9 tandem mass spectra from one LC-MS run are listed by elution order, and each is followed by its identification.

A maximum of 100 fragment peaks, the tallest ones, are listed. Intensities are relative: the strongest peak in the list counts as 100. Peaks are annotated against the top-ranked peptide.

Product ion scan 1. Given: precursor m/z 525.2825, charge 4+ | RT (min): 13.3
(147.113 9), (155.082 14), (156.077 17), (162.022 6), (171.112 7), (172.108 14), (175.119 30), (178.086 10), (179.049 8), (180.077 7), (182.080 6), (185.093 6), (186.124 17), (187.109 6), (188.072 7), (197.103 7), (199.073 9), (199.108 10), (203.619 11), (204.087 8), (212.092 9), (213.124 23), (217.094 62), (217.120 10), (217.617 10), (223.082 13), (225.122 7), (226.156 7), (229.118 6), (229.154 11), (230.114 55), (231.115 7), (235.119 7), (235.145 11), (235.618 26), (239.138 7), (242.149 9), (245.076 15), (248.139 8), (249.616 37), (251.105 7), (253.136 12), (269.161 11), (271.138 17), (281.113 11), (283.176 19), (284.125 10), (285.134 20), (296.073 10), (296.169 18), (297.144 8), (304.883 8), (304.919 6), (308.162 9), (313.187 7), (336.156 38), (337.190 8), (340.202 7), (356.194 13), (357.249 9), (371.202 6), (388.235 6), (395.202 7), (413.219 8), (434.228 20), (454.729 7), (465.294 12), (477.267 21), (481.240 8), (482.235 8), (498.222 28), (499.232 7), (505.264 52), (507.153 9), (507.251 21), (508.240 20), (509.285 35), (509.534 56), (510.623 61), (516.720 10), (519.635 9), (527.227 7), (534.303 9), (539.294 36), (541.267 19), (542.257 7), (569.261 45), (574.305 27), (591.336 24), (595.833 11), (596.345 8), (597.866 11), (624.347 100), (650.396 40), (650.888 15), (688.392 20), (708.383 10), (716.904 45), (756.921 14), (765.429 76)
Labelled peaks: 175.119 y1 +R, 591.336 y4 +PYR, 296.169 y4²⁺, 388.235 y6²⁺ +AL, 539.294 y9²⁺ +SQS, 595.833 y10²⁺ +I, 624.347 y11²⁺ +G, 688.392 y12²⁺ +K, 716.904 y13²⁺ +G, 765.429 y14²⁺ +P, 510.623 y14³⁺, 534.303 y15³⁺ +A, 498.222 b4, 249.616 b4²⁺, 569.261 b5 +A, 285.134 b5²⁺, 454.729 b9²⁺, 574.305 y4-NH3, 708.383 y13-NH3²⁺, 756.921 y14-NH3²⁺, 197.103 b2-NH3, 434.228 b4-CH4SO, 505.264 b5-CH4SO, 541.267 a5, 509.285 precursor-CH4SO⁴⁺, 283.176 int(PGK), 509.534 precursor-CH4SO⁴⁺ M+1
Sequences that fit:
* GRM(+15.99)HAPGKGISQSALPYRR, probability 98%

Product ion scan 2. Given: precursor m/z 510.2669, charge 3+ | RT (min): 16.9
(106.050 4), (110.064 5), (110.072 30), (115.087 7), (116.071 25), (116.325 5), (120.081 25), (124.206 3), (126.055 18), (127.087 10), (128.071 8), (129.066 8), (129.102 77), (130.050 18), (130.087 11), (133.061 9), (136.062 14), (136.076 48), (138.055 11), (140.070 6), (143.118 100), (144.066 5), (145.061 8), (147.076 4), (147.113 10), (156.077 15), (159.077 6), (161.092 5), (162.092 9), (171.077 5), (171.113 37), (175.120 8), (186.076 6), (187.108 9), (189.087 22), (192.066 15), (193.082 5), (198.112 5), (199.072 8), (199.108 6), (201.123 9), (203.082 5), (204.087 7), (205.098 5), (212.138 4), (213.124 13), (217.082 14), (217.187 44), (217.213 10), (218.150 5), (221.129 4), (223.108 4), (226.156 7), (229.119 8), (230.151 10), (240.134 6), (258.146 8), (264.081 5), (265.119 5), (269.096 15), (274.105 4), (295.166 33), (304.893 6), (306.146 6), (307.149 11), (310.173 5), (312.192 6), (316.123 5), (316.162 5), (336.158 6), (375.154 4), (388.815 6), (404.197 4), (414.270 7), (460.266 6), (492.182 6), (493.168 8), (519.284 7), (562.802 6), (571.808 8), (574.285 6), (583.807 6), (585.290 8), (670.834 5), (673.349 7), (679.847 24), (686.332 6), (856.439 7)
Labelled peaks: 106.050 y1 +S, 193.082 y2 +S, 585.290 y5 +KYT, 686.332 y6 +T, 856.439 y8 +AV, 571.808 y11²⁺ +GTK, 679.847 y13²⁺ +SE, 171.113 b2 +AV, 258.146 b3 +S, 673.349 b7, 562.802 y11-H2O²⁺, 670.834 y13-H2O²⁺, 240.134 b3-H2O, 143.118 a2, 230.151 a3, 274.105 int(SEG), 375.154 int(SEGT), 136.076 immonium Y
Sequences that fit:
* AVSEGTKAVTKYTSS, probability 99%

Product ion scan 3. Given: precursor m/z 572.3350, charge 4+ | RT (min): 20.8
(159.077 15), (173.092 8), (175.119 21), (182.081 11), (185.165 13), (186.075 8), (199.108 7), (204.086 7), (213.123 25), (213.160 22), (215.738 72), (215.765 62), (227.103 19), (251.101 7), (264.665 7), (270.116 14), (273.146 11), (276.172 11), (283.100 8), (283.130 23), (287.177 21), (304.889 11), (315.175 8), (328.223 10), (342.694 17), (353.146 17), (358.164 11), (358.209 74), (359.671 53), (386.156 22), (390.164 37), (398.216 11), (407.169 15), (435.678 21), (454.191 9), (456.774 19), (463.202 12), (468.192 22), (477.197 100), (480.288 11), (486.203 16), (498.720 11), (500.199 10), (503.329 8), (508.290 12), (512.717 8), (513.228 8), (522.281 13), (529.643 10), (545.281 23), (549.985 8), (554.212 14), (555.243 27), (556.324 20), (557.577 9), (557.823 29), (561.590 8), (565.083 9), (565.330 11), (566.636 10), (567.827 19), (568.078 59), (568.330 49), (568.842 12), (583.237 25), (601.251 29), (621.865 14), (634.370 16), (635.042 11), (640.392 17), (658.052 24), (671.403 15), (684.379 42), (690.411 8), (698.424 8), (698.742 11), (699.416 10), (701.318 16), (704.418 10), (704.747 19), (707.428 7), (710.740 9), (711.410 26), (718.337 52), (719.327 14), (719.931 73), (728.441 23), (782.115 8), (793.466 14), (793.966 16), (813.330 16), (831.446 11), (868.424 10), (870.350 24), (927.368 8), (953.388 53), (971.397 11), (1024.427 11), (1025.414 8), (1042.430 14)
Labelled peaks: 175.119 y1 +R, 503.329 y4 +LKS, 640.392 y5 +H, 728.441 y12²⁺, 634.370 y16³⁺, 658.052 y17³⁺ +A, 159.077 b2 +SA, 315.175 b3 +R, 556.324 b6 +AGL, 684.379 b7 +Q, 342.694 b7²⁺, 831.446 b8 +F, 704.747 b19³⁺, 621.865 y10-NH3²⁺, 671.403 y11-NH3²⁺, 719.931 y12-NH3²⁺, 793.466 y13-NH3²⁺, 567.827 precursor-H2O⁴⁺, 568.078 precursor-NH3⁴⁺, 568.330 precursor-NH3⁴⁺ M+1, 793.966 y13-NH3²⁺ M+1
Sequences that fit:
* SARAGLQFPVGRIHRHLKSR, probability 90%

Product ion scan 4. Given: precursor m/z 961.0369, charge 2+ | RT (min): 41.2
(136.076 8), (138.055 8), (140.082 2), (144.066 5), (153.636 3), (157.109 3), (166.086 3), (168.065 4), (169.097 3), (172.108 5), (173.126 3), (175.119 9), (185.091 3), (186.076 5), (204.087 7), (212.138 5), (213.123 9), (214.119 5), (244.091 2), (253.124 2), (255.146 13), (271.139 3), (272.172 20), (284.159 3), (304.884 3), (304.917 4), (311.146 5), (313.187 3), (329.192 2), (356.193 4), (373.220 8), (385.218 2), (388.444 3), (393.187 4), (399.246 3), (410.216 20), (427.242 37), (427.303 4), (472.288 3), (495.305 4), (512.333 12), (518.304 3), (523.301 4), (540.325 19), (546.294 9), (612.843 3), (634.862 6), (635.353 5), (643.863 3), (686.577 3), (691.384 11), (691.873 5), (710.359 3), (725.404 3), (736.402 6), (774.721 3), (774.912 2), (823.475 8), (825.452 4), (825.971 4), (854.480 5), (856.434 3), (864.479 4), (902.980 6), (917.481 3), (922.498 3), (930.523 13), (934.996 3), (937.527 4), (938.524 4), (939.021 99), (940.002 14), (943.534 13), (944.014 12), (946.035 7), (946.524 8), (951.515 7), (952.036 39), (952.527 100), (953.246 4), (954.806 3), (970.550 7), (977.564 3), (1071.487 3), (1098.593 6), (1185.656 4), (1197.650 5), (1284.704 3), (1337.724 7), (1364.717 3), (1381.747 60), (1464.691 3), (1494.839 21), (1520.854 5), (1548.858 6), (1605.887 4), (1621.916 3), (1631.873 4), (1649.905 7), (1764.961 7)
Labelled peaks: 175.119 y1 +R, 272.172 y2 +P, 373.220 y3 +T, 472.288 y4 +V, 635.353 y5 +Y, 736.402 y6 +T, 951.515 y8 +SK, 1098.593 y9 +F, 1197.650 y10 +V, 1284.704 y11 +S, 1381.747 y12 +P, 691.384 y12²⁺, 1494.839 y13 +I, 825.971 y14²⁺ +R, 854.480 y15²⁺ +G, 214.119 b2 +VN, 271.139 b3 +G, 427.242 b4 +R, 540.325 b5 +I, 823.475 b8 +PSV, 970.550 b9 +F, 1185.656 b11 +SK, 643.863 b12²⁺ +T, 725.404 b13²⁺ +Y, 1548.858 b14 +V, 1649.905 b15 +T, 825.452 b15²⁺, 157.109 y1-H2O, 255.146 y2-NH3, 356.193 y3-NH3, 1364.717 y12-NH3, 902.980 y16-NH3²⁺, 410.216 b4-NH3, 523.301 b5-NH3, 634.862 b12-H2O²⁺, 1631.873 b15-H2O, 399.246 a4, 512.333 a5, 1520.854 a14, 1621.916 a15, 952.036 precursor-H2O²⁺, 952.527 precursor-NH3²⁺, 185.091 int(PS), 284.159 int(PSV), 136.076 immonium Y
Sequences that fit:
* VNGRIPSVFSKTYVTPR, probability 99%

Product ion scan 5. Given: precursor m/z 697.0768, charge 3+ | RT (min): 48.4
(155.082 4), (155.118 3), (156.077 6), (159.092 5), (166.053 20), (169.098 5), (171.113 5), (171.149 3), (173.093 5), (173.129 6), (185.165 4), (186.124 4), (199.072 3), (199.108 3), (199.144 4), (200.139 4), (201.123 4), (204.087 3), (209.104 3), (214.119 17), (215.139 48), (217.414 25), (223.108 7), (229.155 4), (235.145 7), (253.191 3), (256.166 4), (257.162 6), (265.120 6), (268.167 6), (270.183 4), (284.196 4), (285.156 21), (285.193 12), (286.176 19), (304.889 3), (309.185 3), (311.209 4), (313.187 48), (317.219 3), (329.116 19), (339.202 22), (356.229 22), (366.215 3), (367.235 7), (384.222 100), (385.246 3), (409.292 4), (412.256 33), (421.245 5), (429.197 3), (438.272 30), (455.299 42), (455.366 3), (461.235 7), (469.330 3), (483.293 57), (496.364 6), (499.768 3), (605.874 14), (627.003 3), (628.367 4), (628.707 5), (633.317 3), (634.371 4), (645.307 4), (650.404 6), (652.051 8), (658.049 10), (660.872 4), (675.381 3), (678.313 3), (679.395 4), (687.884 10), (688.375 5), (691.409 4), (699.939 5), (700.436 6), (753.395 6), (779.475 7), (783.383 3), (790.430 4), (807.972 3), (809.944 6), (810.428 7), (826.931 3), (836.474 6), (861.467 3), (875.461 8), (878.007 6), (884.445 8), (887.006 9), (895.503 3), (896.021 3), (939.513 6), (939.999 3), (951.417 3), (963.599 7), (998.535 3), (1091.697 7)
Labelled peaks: 317.219 y3 +KAV, 790.430 y8, 861.467 y9 +A, 998.535 y10 +H, 499.768 y10²⁺, 496.364 b4, 779.475 b7 +PGE, 963.599 b9 +LA, 1091.697 b10 +K, 650.404 b12²⁺ +HA, 699.939 b13²⁺ +V, 807.972 b15²⁺ +SE, 836.474 b16²⁺ +G, 887.006 b17²⁺ +T, 171.113 y2-H2O, 201.123 y4-NH3²⁺, 438.272 b8-NH3²⁺, 605.874 b11-H2O²⁺, 878.007 b17-H2O²⁺, 691.409 precursor-NH3³⁺, 700.436 b13²⁺ M+1
Sequences that fit:
* RLLLPGELAKHAVSEGTKAV, probability 90%

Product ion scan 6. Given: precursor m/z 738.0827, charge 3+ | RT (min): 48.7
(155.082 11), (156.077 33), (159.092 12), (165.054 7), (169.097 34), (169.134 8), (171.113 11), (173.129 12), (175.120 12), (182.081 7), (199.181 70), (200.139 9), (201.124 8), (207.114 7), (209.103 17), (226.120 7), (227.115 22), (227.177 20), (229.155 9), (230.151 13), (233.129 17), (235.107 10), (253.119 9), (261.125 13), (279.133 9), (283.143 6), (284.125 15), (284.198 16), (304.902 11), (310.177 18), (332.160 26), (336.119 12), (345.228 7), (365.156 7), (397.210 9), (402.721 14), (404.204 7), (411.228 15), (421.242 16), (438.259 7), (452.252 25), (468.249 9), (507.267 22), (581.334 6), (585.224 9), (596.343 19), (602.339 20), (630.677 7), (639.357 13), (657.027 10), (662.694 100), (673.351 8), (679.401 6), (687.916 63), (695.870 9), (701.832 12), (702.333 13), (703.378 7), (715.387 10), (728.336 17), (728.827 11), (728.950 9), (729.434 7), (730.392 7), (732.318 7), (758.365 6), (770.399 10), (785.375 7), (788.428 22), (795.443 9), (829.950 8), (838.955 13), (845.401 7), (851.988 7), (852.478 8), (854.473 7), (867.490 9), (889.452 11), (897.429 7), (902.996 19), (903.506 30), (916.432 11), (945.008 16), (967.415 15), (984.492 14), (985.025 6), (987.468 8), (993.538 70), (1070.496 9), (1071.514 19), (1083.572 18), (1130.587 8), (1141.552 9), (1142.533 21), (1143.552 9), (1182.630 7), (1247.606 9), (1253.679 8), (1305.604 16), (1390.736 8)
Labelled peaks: 182.081 y1 +Y, 310.177 y2 +K, 411.228 y3 +T, 581.334 y5 +AV, 867.490 y8 +GTK, 1083.572 y10 +SE, 1182.630 y11 +V, 1253.679 y12 +A, 1390.736 y13 +H, 695.870 y13²⁺, 795.443 y15²⁺ +AK, 945.008 y18²⁺ +GEL, 993.538 y19²⁺ +P, 662.694 y19³⁺, 227.177 b2 +LL, 851.988 b17²⁺, 985.025 y19-NH3²⁺, 199.181 a2, 284.125 int(PGE), 397.210 int(LPGE), 468.249 int(PGELA), 596.343 int(PGELAK)
Sequences that fit:
* LLPGELAKHAVSEGTKAVTKY, probability 99%

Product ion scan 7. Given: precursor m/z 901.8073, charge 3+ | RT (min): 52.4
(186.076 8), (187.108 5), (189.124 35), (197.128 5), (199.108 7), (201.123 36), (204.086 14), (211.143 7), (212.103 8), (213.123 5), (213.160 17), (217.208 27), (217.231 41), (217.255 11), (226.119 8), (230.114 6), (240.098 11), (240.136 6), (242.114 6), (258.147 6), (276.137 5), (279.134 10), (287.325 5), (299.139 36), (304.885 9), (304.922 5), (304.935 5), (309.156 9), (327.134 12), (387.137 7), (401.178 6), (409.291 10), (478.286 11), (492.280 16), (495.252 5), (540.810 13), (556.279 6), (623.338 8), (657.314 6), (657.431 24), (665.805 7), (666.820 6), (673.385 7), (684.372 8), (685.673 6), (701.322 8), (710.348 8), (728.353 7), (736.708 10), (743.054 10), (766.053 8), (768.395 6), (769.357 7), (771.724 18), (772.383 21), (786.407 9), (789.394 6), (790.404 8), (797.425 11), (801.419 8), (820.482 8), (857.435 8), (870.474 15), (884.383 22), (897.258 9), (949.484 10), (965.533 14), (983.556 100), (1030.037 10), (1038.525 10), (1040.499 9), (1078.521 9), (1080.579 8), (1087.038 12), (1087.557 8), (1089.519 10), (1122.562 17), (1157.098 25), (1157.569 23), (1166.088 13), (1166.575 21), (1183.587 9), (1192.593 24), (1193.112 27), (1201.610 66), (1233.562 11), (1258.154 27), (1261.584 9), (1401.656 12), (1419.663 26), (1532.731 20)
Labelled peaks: 189.124 y2 +VA, 327.134 b2 +YY, 556.279 b4 +KT, 684.372 b5 +K, 870.474 b7 +SV, 983.556 b8 +L, 492.280 b8²⁺, 540.810 b9²⁺ +P, 949.484 b15²⁺, 1087.038 b18²⁺ +SST, 1122.562 b19²⁺ +A, 1166.088 b20²⁺ +S, 1201.610 b21²⁺ +A, 1258.154 b22²⁺ +L, 965.533 b8-H2O, 1157.098 b20-H2O²⁺, 1157.569 b20-NH3²⁺, 1192.593 b21-H2O²⁺, 1193.112 b21-NH3²⁺, 299.139 a2, 187.108 int(SV), 211.143 int(LP), 212.103 int(PN), 213.160 int(VL), 230.114 int(ASA), 309.156 int(PPN)
Sequences that fit:
* YYKTKSVLPPNWKYESSTASALVA, probability 99%

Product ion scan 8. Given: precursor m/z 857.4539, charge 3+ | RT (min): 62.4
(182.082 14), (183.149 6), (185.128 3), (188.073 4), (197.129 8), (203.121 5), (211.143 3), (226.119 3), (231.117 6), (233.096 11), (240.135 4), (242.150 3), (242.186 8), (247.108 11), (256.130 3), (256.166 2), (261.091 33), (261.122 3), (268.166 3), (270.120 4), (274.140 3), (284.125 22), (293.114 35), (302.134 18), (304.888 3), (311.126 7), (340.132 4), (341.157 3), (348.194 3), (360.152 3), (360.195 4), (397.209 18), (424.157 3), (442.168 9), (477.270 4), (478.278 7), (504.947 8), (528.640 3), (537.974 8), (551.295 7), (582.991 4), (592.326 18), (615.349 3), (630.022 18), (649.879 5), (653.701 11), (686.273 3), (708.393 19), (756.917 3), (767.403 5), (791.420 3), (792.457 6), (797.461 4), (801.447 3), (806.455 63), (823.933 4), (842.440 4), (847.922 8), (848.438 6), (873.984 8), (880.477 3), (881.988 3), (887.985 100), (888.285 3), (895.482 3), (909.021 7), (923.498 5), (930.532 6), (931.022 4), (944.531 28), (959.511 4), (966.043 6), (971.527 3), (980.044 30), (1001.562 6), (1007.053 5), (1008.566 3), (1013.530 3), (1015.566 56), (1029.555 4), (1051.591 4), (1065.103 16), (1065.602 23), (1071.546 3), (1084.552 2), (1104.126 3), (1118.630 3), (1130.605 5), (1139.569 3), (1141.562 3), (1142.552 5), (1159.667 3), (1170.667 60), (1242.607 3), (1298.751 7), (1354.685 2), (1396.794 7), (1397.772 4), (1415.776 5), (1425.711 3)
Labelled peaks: 182.082 y1 +Y, 311.126 y2 +E, 442.168 y3 +M, 1354.685 y13, 242.186 b2 +LK, 1159.667 b10, 1415.776 b14, 708.393 b14²⁺, 756.917 b15²⁺ +P, 806.455 b16²⁺ +V, 887.985 b17²⁺ +Y, 944.531 b18²⁺ +L, 980.044 b19²⁺ +A, 1015.566 b20²⁺ +A, 1065.103 b21²⁺ +V, 1130.605 b22²⁺ +M, 293.114 y2-H2O, 424.157 y3-H2O, 1397.772 b14-H2O, 797.461 b16-H2O²⁺, 971.527 b19-NH3²⁺, 1007.053 b20-NH3²⁺, 185.128 int(LA), 197.129 int(PV), 203.121 int(VM-CO), 226.119 int(GAP), 231.117 int(VM), 233.096 int(ME-CO), 242.150 int(AAV), 256.166 int(LAA), 261.091 int(ME), 268.166 int(APV), 348.194 int(YLA), 360.195 int(PVY), 615.349 int(PVYLAA), 1065.602 b21²⁺ M+1
Sequences that fit:
* LKKGNYAERVGAGAPVYLAAVMEY, probability 99%

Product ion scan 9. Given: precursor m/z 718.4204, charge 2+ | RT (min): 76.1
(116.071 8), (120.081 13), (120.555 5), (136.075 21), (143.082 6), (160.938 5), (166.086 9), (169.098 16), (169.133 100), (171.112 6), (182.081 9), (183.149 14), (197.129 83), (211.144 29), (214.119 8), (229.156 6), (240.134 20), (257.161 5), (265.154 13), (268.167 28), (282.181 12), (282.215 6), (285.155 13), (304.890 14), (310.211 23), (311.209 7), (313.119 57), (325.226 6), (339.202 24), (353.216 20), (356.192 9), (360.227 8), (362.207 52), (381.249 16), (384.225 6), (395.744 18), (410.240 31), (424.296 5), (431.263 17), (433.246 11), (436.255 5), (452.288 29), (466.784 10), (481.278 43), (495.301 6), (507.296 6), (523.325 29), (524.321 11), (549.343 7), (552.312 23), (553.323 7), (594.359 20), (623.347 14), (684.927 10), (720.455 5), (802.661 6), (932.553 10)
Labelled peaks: 166.086 y1 +F, 265.154 y2 +V, 362.207 y3 +P, 433.246 y4 +A, 143.082 b2 +AA, 240.134 b3 +P, 353.216 b4 +L, 452.288 b5 +V, 523.325 b6 +A, 594.359 b7 +A, 932.553 b11, 325.226 a4, 214.119 int(AAA), 268.167 int(APV), 282.181 int(APL), 285.155 int(AAAA), 310.211 int(PLV), 339.202 int(VAAP), 381.249 int(APLV), 410.240 int(PVAAA), 481.278 int(PVAAAA), 549.343 int(PLVAAP), 120.081 immonium F
Sequences that fit:
* AAPLVAAPVAAAAPVF, probability 99%

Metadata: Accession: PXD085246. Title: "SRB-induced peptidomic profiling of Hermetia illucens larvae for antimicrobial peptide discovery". Sample from Hermetia illucens. The study looks for antimicrobial peptides that black soldier fly larvae make when challenged with the sulfate-reducing bacterium Desulfovibrio vulgaris. Fifth-instar larvae injected with D. vulgaris were compared with untreated control larvae by peptidomics, and upregulated peptides were screened as antimicrobial candidates. Sample conditions: material: whole larvae; time: fifth-instar larvae, 24 h after challenge; treatment: untreated control; extract: 8 M urea lysate, ultrafiltration filtrate (peptides). Digestion: none; peptides measured without protease treatment. The instrument was Q Exactive HF-X, and the fragmentation method was HCD.